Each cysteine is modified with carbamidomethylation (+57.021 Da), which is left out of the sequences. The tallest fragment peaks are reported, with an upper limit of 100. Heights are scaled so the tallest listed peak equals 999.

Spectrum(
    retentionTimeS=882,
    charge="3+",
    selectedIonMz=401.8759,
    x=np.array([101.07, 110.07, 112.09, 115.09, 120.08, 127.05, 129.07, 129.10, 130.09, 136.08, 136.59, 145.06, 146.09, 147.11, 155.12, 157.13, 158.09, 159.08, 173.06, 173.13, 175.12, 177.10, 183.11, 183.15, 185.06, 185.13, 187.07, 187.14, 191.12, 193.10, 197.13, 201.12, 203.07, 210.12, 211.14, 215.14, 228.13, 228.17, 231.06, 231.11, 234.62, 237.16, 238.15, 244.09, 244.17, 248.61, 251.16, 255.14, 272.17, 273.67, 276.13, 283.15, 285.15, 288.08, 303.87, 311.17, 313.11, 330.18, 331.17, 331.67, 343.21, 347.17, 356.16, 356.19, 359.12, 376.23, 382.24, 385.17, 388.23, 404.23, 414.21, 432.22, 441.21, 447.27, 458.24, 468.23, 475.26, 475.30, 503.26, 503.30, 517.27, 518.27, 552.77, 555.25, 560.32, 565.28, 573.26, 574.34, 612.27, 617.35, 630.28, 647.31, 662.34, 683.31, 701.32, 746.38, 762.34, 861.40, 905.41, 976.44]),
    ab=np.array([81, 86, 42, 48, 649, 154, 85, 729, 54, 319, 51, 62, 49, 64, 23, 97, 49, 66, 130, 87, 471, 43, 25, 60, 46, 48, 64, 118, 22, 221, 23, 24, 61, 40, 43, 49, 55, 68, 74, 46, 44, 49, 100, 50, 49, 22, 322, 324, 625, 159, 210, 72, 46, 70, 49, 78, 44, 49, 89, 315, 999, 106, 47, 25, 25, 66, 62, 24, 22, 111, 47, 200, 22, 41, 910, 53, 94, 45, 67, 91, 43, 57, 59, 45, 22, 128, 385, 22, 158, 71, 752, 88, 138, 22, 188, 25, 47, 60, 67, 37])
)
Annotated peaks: AG-CO internal = 101.07, immonium R-NH3 = 112.09, immonium F = 120.08, AG internal = 129.07, y2^2 = 136.59, GD-CO internal = 145.06, y1-NH3 = 158.09, DA-CO internal = 159.08, GD internal = 173.06, y1 = 175.12, DA internal = 187.07, DD-CO internal = 203.07, b2-NH3 = 211.14, b2 = 228.17, DD internal = 231.06, AGD internal = 244.09, y2-NH3 = 255.14, y2 = 272.17, AGF internal = 276.13, GDD internal = 288.08, y3 = 343.21, AGFA internal = 347.17, AGDD internal = 359.12, KAGF internal = 404.23, y4-NH3 = 441.21, y4 = 458.24, a5 = 475.30, b5 = 503.30, y11^2 = 552.77, y5-H2O = 555.25, y5 = 573.26, b6 = 574.34, y6-H2O = 612.27, y6 = 630.28, y7-H2O = 683.31, y7 = 701.32, b8 = 746.38, b9 = 861.40, y9 = 905.41, y10 = 976.44
Top hit: VKAGFAGDDAPR (confidence 99%)
Modifications: none | Monoisotopic mass: 1202.6044 Da | Mass error: +1.2 ppm | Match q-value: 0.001 | Measured neutral mass: 1202.606 Da | Specificity: one end was not made by the enzyme | Residues the ladder does not order: G4-F5

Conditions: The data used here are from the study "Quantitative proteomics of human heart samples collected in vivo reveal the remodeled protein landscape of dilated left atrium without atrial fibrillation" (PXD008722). Derived from Homo sapiens. Experimental condition: material: right atrium biopsy; clinical group: mitral valve regurgitation; fraction: 6. Digestion of the proteins employed trypsin. Instrument and fragmentation method: Q Exactive, HCD.